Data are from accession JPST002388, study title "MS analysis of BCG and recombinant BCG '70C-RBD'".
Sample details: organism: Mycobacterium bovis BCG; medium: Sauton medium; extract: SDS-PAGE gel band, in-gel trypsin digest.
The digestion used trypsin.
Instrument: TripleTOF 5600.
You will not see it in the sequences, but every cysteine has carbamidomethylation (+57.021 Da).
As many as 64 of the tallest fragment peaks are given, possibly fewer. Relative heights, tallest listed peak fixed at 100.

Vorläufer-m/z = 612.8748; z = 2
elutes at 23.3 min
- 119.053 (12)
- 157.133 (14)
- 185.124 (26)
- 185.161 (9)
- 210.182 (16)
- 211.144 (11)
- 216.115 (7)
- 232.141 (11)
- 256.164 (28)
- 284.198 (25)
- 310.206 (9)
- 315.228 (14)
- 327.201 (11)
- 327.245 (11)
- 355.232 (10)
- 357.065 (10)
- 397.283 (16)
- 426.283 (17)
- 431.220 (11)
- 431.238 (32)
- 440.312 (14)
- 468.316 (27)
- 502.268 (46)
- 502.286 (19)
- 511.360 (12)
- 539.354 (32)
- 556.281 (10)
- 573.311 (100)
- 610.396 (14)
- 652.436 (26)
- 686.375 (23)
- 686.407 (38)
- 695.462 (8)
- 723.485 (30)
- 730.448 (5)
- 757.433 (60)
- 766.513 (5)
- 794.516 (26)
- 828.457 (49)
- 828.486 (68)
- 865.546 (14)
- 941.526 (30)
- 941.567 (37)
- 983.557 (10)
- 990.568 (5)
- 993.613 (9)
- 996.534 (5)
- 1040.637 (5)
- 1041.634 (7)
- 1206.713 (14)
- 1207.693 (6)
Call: ALVLAALAAAQGR
Match confidence: 99%
Theoretical neutral mass: 1223.7350 Da
Matched intensity: 61%
Bonds covered: 10 of 12
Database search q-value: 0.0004
Precursor neutral mass: 1223.735 Da
Fragment matches:
232.141  y2 +GR
431.238  y4 +AQ
502.268  y5 +A
573.311  y6 +A
686.407  y7 +L
757.433  y8 +A
828.457  y9 +A
941.567  y10 +L
1040.637  y11 +V
284.198  b3 +ALV
397.283  b4 +L
468.316  b5 +A
539.354  b6 +A
652.436  b7 +L
723.485  b8 +A
794.516  b9 +A
865.546  b10 +A
993.613  b11 +Q
556.281  y6-NH3
157.133  a2
511.360  a6
327.201  internal AALA
355.232  internal VLAA